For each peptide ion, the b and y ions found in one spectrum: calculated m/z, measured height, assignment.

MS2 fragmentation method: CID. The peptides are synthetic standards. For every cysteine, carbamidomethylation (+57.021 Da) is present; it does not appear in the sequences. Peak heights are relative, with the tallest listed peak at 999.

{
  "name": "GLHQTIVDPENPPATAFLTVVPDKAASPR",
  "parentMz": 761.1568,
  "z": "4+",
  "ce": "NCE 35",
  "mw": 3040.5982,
  "mz": [421.230, 432.732, 470.764, 481.259, 537.278, 545.780, 570.822, 580.993, 602.801, 613.344, 627.364, 629.373, 650.362, 651.328, 694.372, 699.854, 700.898, 726.723, 735.373, 736.417, 744.400, 749.430, 786.941, 798.088, 822.459, 841.453, 847.783, 864.457, 870.986, 895.141, 919.512, 961.510, 976.534, 1041.055, 1089.581, 1090.553, 1204.596],
  "rel": [10, 20, 10, 20, 20, 50, 10, 40, 80, 999, 20, 10, 50, 500, 20, 20, 20, 789, 10, 30, 10, 100, 20, 10, 20, 20, 20, 280, 420, 10, 799, 20, 390, 30, 40, 140, 110],
  "label": ["y8++", "b8++", "y9++", "b9++", "b5", "b10++", "y11++", "y17+++", "b11++", "y18+++", "y12++", "y6", "b6", "b12++", "y20+++", "b13++", "y13++", "y21+++", "b14++", "y14++", "y7", "b7", "y15++", "y23+++", "y16++", "y8", "b24+++", "b8", "y17++", "b26+++", "y18++", "b9", "y19++", "y20++", "y21++", "b10", "b11"]
}

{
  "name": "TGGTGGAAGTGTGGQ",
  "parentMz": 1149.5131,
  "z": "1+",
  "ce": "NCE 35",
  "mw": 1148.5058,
  "mz": [362.167, 374.167, 419.188, 431.188, 502.226, 520.236, 573.263, 577.258, 630.284, 648.295, 719.332, 731.332, 776.353, 788.353, 833.375, 889.401, 934.422, 946.422, 991.444, 1003.444, 1048.465],
  "rel": [17, 17, 67, 33, 17, 117, 166, 616, 450, 949, 266, 316, 216, 100, 533, 350, 166, 200, 999, 100, 117],
  "label": ["y4", "b5", "y5", "b6", "b7", "y6", "b8", "y7", "b9", "y8", "y9", "b10", "y10", "b11", "y11", "b12", "y12", "b13", "y13", "b14", "y14"]
}

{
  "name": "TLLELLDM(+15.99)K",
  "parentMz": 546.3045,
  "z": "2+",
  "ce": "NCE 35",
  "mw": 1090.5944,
  "mz": [215.139, 294.148, 328.223, 409.175, 439.239, 457.266, 495.781, 522.259, 570.350, 635.343, 683.434, 764.386, 798.461, 877.470, 945.496],
  "rel": [350, 140, 140, 460, 340, 150, 30, 310, 150, 340, 270, 490, 110, 999, 30],
  "label": ["b2", "y2", "b3", "y3", "y7++", "b4", "y8++", "y4", "b5", "y5", "b6", "y6", "b7", "y7", "b8"]
}

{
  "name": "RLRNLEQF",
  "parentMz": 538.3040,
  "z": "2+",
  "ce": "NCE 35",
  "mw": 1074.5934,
  "mz": [166.086, 270.192, 294.145, 327.214, 391.735, 423.187, 426.294, 455.764, 782.463, 919.500],
  "rel": [54, 108, 54, 54, 783, 27, 81, 999, 27, 81],
  "label": ["y1", "b2", "y2", "b5++", "b6++", "y3", "b3", "b7++", "b6", "y7"]
}

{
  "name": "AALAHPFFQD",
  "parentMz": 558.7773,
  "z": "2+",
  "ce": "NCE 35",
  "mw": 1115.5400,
  "mz": [256.166, 262.103, 327.203, 409.172, 428.229, 464.262, 487.740, 492.259, 523.259, 653.293, 708.383, 790.352, 855.451, 861.389, 974.473, 983.510],
  "rel": [30, 60, 40, 50, 30, 90, 70, 999, 30, 90, 100, 40, 220, 50, 50, 50],
  "label": ["b3", "y2", "b4", "y3", "b8++", "b5", "y8++", "b9++", "y9++", "y5", "b7", "y6", "b8", "y7", "y8", "b9"]
}

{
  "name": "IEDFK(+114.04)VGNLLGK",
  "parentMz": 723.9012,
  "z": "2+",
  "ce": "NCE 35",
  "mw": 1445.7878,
  "mz": [204.134, 243.134, 317.218, 358.161, 430.302, 471.790, 505.229, 544.345, 545.324, 601.367, 602.838, 667.359, 700.435, 747.367, 846.436, 903.457, 942.573, 1017.500, 1089.641, 1130.584, 1204.668, 1243.668, 1300.690],
  "rel": [20, 70, 100, 150, 90, 100, 190, 100, 220, 999, 549, 250, 749, 230, 460, 70, 280, 40, 130, 130, 190, 260, 40],
  "label": ["y2", "b2", "y3", "b3", "y4", "y8++", "b4", "y5", "y9++", "y6", "y10++", "y11++", "y7", "b5", "b6", "b7", "y8", "b8", "y9", "b9", "y10", "b10", "b11"]
}

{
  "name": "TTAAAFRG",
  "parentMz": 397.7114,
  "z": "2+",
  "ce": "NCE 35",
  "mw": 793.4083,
  "mz": [203.103, 232.140, 274.140, 296.664, 345.177, 347.188, 360.195, 379.209, 416.214, 450.246, 521.283, 592.320],
  "rel": [420, 20, 80, 80, 160, 30, 170, 230, 100, 270, 280, 999],
  "label": ["b2", "y2", "b3", "y6++", "b4", "y7++", "b7++", "y3", "b5", "y4", "y5", "y6"]
}

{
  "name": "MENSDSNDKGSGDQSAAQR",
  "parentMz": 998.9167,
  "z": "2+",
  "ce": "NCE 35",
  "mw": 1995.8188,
  "mz": [374.215, 375.133, 445.252, 532.284, 552.773, 577.192, 660.342, 664.224, 669.249, 710.824, 768.338, 775.369, 778.267, 811.854, 812.313, 832.391, 868.875, 893.294, 919.423, 933.396, 976.444, 1021.389, 1078.411, 1104.539, 1165.443, 1219.566, 1222.464, 1333.609, 1337.491, 1420.641, 1465.550, 1694.656],
  "rel": [80, 80, 20, 140, 20, 100, 699, 20, 10, 310, 140, 130, 30, 20, 40, 330, 320, 190, 260, 20, 999, 20, 50, 689, 110, 210, 20, 100, 599, 310, 30, 20],
  "label": ["y3", "b3", "y4", "y5", "y11++", "b5", "y6", "b6", "b13++", "y14++", "y15++", "y7", "b7", "y16++", "b16++", "y8", "y17++", "b8", "y9", "y18++", "y10", "b9", "b10", "y11", "b11", "y12", "b12", "y13", "b13", "y14", "b14", "b17"]
}